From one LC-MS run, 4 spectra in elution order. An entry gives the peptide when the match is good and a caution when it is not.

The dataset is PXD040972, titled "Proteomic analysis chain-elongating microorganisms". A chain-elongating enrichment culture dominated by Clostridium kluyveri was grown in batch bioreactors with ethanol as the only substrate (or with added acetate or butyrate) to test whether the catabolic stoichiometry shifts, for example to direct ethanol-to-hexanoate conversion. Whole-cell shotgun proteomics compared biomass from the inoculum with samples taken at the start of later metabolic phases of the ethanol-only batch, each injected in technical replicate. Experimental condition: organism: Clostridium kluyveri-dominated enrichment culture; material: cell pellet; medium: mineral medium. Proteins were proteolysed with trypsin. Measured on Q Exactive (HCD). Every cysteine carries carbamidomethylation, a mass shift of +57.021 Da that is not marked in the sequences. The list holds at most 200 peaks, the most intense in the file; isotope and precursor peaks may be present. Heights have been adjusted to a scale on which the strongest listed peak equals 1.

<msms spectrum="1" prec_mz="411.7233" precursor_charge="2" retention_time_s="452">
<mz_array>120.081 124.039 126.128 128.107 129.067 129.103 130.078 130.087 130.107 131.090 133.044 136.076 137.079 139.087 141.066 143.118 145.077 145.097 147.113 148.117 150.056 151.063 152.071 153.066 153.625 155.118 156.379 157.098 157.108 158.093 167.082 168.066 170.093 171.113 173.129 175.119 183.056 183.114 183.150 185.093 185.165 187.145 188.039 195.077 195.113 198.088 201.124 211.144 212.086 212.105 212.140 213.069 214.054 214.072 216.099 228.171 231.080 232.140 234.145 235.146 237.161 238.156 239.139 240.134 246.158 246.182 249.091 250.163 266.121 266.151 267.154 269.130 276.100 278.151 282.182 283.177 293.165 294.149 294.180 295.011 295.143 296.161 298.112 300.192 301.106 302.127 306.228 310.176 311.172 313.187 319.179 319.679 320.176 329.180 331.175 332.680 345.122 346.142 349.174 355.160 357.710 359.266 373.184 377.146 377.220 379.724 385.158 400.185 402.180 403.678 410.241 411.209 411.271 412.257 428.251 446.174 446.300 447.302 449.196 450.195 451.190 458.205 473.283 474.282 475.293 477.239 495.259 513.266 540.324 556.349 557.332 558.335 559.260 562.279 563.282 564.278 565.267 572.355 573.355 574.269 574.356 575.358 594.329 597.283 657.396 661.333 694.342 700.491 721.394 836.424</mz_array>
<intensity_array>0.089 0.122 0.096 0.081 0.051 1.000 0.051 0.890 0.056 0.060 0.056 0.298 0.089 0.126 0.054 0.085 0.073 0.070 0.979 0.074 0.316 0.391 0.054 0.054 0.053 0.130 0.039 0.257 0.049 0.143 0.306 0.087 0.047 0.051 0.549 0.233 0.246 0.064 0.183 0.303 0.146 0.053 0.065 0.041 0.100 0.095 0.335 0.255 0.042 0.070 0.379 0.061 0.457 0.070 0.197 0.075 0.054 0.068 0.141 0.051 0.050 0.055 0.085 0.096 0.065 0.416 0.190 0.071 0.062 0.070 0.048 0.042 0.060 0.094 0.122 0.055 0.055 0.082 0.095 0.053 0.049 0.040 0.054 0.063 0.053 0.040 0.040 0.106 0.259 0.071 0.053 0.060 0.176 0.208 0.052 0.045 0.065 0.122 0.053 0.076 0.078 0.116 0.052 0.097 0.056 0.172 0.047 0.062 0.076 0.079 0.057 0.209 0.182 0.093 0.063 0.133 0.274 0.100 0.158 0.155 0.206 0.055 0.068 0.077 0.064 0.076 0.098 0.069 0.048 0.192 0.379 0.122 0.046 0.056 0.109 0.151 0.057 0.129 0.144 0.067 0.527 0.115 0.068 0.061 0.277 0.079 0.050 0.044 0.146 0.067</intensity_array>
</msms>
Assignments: y1 147.113 | y2 246.182 | y3 359.266 | y4 446.300 | y5 574.356 | y6 721.394 | b2 249.091 | b3 377.146 | y1-H2O 129.103 | y1-NH3 130.087 | y2-H2O 228.171 | y5-H2O 556.349 | y5-NH3 557.332 | y6-CH4SO 657.396 | b2-CH4SO 185.093 | b2-H2O 231.080 | b4-CH4SO 400.185 | b4-H2O 446.174 | b5-CH4SO 513.266 | b5-H2O 559.260 | precursor-CH4SO(2+) 379.724 | internal-SLV-H2O 282.182 | internal-SLV 300.192 | internal-QSLV 428.251 | y1-H2O iso1 130.107 | y1-NH3 iso1 131.090 | y1 iso1 148.117 | y4 iso1 447.302 | y5-NH3 iso1 558.335 | y5 iso1 575.358
Plausible peptides:
- TM[+15.9949]QSLVK	95%

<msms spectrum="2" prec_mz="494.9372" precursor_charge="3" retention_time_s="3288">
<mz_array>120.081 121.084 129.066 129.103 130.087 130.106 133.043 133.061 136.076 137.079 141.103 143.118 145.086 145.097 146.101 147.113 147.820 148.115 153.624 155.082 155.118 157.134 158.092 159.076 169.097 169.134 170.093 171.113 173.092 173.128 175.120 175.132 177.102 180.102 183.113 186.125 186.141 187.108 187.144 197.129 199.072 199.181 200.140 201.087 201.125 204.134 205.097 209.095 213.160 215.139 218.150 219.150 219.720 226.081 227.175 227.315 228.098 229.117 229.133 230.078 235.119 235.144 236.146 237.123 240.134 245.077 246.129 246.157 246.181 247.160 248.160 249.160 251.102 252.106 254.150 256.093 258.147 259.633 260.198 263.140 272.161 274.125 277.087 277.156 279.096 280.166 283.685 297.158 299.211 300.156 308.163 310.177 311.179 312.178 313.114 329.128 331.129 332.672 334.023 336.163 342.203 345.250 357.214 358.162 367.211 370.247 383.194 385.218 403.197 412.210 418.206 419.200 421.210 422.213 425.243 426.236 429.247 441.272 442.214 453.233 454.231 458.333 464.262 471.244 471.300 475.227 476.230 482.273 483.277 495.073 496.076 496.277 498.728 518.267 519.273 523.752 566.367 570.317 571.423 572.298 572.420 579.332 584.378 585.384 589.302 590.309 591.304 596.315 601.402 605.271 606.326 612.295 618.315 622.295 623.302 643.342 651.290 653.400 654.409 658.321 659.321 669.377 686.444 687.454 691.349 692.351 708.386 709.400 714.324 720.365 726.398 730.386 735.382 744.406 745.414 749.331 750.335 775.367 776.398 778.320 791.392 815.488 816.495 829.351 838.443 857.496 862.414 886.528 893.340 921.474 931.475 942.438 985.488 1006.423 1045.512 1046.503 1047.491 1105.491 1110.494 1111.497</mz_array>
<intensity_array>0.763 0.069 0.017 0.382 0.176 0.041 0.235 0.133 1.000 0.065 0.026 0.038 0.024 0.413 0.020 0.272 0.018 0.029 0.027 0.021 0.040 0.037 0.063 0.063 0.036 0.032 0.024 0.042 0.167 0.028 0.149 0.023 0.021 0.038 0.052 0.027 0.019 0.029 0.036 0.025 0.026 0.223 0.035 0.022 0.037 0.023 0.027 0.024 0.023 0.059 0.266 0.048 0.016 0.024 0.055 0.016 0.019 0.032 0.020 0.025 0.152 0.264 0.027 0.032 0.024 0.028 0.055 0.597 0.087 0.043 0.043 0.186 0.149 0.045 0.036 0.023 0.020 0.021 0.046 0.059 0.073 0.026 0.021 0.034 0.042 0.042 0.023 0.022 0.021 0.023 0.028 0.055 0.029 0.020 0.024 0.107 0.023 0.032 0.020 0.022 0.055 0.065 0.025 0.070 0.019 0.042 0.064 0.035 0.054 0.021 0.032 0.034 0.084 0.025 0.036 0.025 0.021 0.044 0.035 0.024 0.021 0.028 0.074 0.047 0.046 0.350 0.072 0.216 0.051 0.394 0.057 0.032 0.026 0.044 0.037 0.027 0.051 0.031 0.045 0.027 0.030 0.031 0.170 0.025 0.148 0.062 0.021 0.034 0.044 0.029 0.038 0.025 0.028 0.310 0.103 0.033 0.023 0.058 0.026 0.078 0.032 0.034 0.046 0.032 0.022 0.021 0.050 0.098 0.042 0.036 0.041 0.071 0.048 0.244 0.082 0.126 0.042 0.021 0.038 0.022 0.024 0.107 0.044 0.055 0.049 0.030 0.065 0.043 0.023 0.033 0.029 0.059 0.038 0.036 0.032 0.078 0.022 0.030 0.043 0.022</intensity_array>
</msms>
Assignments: y1 147.113 | y2 248.160 | y3 385.218 | y4 482.273 | y6 709.400 | y7 838.443 | y8 985.488 | b2 227.175 | y1-H2O 129.103 | y1-NH3 130.087 | y3-H2O 367.211 | y4-H2O 464.262 | y8-CH4SO 921.474 | a2 199.181 | y1-H2O iso1 130.106 | y1 iso1 148.115 | y4 iso1 483.277
Plausible peptides:
- LITGLM[+15.9949]ENIPHTK	90%

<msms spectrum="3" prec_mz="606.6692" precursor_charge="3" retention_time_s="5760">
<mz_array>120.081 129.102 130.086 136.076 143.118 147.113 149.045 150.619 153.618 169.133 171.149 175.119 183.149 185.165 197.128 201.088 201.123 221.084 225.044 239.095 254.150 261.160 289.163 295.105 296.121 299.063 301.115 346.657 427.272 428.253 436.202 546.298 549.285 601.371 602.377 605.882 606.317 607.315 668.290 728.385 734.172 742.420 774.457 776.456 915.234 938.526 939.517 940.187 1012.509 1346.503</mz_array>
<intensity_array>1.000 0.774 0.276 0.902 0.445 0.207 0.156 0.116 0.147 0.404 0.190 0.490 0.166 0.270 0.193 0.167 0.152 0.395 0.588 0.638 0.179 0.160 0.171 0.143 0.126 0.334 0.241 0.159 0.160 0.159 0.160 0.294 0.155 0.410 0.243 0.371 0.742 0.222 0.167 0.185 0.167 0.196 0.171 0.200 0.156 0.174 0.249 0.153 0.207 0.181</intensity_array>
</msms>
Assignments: none made
Plausible peptides: none found

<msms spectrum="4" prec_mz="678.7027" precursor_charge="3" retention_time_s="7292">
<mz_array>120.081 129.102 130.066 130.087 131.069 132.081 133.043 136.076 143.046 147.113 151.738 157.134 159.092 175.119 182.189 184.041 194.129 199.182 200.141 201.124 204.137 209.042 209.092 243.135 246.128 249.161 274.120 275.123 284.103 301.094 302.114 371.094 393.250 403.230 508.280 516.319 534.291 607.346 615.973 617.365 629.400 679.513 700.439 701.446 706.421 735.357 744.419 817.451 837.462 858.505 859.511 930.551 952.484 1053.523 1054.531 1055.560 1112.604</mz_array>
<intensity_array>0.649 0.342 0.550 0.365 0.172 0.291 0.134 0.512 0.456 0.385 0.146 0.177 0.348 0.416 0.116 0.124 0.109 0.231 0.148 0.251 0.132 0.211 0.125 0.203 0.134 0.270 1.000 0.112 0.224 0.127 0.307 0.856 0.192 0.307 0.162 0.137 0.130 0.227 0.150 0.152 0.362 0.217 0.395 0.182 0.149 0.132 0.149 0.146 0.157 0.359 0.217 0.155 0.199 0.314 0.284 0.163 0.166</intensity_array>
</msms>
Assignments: none made
Plausible peptides: unassigned